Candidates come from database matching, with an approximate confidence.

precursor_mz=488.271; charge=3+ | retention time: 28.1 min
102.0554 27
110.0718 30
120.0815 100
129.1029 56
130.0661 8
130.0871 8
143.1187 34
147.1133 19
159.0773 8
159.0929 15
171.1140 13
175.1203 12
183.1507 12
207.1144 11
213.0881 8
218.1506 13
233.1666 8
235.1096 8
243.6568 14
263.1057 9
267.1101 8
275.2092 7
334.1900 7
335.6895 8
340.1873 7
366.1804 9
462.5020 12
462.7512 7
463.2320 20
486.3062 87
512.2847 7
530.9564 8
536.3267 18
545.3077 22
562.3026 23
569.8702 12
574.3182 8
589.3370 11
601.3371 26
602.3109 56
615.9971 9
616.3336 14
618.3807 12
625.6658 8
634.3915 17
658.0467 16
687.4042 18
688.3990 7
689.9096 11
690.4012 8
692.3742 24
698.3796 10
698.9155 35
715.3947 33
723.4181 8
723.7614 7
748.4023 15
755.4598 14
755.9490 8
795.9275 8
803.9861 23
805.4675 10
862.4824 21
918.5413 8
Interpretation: MRVSQLFDPTLR - probable
Chemical formula: C64H107N19O18S
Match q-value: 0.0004
Species: Acididesulfobacillus acetoxydans
Precursor neutral mass: 1461.791 Da
Order not fixed by the main ion series: M1-Q5, P9-L11
Ions assigned:
102.0554 27 unknown
110.0718 30 unknown
120.0815 100 imm F
129.1029 56 unknown
130.0661 8 unknown
130.0871 8 unknown
143.1187 34 unknown
147.1133 19 unknown
159.0773 8 unknown
159.0929 15 unknown
171.1140 13 unknown
175.1203 12 y1
183.1507 12 unknown
207.1144 11 unknown
213.0881 8 unknown
218.1506 13 unknown
233.1666 8 unknown
235.1096 8 unknown
243.6568 14 y4++
263.1057 9 unknown
267.1101 8 unknown
275.2092 7 unknown
334.1900 7 unknown
335.6895 8 unknown
340.1873 7 unknown
366.1804 9 unknown
462.5020 12 unknown
462.7512 7 unknown
463.2320 20 unknown
486.3062 87 y4
512.2847 7 unknown
530.9564 8 unknown
536.3267 18 unknown
545.3077 22 unknown
562.3026 23 unknown
569.8702 12 unknown
574.3182 8 a5
589.3370 11 unknown
601.3371 26 y5
602.3109 56 b5
615.9971 9 unknown
616.3336 14 unknown
618.3807 12 unknown
625.6658 8 unknown
634.3915 17 unknown
658.0467 16 unknown
687.4042 18 a6
688.3990 7 unknown
689.9096 11 unknown
690.4012 8 unknown
692.3742 24 unknown
698.3796 10 unknown
698.9155 35 unknown
715.3947 33 b6
723.4181 8 unknown
723.7614 7 unknown
748.4023 15 y6
755.4598 14 unknown
755.9490 8 unknown
795.9275 8 unknown
803.9861 23 unknown
805.4675 10 unknown
862.4824 21 unknown
918.5413 8 unknown

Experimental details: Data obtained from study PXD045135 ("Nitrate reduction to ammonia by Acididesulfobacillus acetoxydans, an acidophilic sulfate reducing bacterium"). The origin of the sample is Acididesulfobacillus acetoxydans. Recorded for this sample: strain: DSM 29876; material: cells; medium: anoxic basal medium with glycerol and yeast extract; time: mid-exponential phase; treatment: sulfate as electron acceptor (20 mM sulfate). enzyme=trypsin. The peptide ions were fragmented by HCD; the mass spectrometer was Orbitrap Exploris 480.